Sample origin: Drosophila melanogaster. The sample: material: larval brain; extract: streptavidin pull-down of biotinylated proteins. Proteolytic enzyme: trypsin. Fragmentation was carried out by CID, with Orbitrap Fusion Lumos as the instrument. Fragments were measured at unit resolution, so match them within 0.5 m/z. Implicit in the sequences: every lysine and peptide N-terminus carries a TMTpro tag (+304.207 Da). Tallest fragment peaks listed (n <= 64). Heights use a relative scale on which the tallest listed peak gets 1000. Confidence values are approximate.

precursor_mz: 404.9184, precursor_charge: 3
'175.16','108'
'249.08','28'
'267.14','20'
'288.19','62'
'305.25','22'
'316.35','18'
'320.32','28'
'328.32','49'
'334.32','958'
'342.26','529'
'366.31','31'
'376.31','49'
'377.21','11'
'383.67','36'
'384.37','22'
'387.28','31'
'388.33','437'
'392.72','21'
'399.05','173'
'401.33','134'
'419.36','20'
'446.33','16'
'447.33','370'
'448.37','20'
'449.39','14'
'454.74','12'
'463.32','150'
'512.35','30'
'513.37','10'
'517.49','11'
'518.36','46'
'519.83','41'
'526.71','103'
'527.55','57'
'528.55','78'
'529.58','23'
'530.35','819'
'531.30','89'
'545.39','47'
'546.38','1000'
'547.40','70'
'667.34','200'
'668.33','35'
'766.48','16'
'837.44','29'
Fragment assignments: 175.16 -> y1; 288.19 -> y2; 401.33 -> y3; 530.35 -> y4; 667.34 -> y5; 334.32 -> y5^2; 766.48 -> y6; 383.67 -> y6^2; 837.44 -> y7; 376.31 -> b1; 447.33 -> b2; 546.38 -> b3; 342.26 -> b4^2; 463.32 -> b6^2; 519.83 -> b7^2; 512.35 -> y4-18; 518.36 -> a3; 399.05 -> p-18^3; 377.21 -> b1 iso1; 448.37 -> b2 iso1; 513.37 -> y4-18 iso1; 531.30 -> y4 iso1; 547.40 -> b3 iso1; 668.33 -> y5 iso1
Best hit: AAVHELLR (99%)
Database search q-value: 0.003
Source protein: Acetyl-CoA carboxylase, isoform A (Acc, A1Z784)
Protein's organism: Drosophila melanogaster
Order not fixed by the main ion series: none